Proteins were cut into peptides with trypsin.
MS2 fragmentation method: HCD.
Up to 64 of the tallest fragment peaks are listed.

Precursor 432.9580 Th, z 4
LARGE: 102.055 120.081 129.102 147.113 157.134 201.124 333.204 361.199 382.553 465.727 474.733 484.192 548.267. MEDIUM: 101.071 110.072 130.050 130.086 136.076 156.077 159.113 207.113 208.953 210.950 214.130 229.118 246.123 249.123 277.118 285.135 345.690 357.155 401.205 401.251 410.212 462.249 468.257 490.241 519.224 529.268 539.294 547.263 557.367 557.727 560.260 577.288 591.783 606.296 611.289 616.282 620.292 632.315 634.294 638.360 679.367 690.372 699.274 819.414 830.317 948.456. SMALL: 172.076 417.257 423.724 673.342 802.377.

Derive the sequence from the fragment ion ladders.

The precursor's neutral mass is 1727.803 Da, given m/z 432.9580 and charge 4+.

With water plus a proton (19.018) as the starting point, the y ladder from the C-terminus reads:
y1 147.113: +128.095 = K
y3 417.257: +270.144 = a gap (could be N + R, in either order)
y4 577.288: +160.031 = C(+57.02)
y5 690.372: +113.084 = L/I
y6 819.414: +129.042 = E
y7 948.456: +129.042 = E
Gap between the last y ion and the whole peptide (MH+): 780.35 = unidentified residues

b-ion ladder, read starting at the N-terminus, from a single proton (1.007):
b2 214.130: +213.123 = a gap (could be G + R, or N + V, in either order)
b3 361.199: +147.069 = F
b4 490.241: +129.042 = E
b5 547.263: +57.022 = G
b6 634.294: +87.031 = S

The complement of y 948.456 lies 147.07 from b 634.294: F

Reading, N- to C-terminus: <gap 213.123>FEGSFEELC[Carbamidomethyl]<gap 270.144>K (unresolved stretches are given as masses). L stands for leucine or isoleucine, which have the same mass.

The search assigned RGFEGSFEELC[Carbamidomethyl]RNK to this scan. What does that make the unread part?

RG accounts for the 213.123 gap (calc. 213.123).
RN accounts for the 270.144 gap (calc. 270.144).
Total: 1727.805 Da calculated, 1727.803 Da from the precursor.

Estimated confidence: firm
Ions assigned: 120.081 is immonium F, 361.199 is b_3, 333.204 is a_3, 102.055 is immonium E, 548.267 is y_8^2+, 474.733 is y_7^2+, 129.102 is y_1-18, 465.727 is y_7-18^2+, 147.113 is y_1, 214.130 is b_2, 490.241 is b_4, 547.263 is b_5, 577.288 is y_4, 690.372 is y_5, 819.414 is y_6, 130.086 is y_1-17, 620.292 is y_10^2+, 249.123 is FE-28 internal, 277.118 is FE internal, 410.212 is y_6^2+, 948.456 is y_7, 611.289 is y_10-18^2+, 634.294 is b_6, 462.249 is a_4, 616.282 is b_6-18, 591.783 is y_9^2+, 401.205 is y_6-18^2+, 560.260 is y_4-17, 345.690 is y_5^2+, 606.296 is a_6, 417.257 is y_3, 673.342 is y_5-17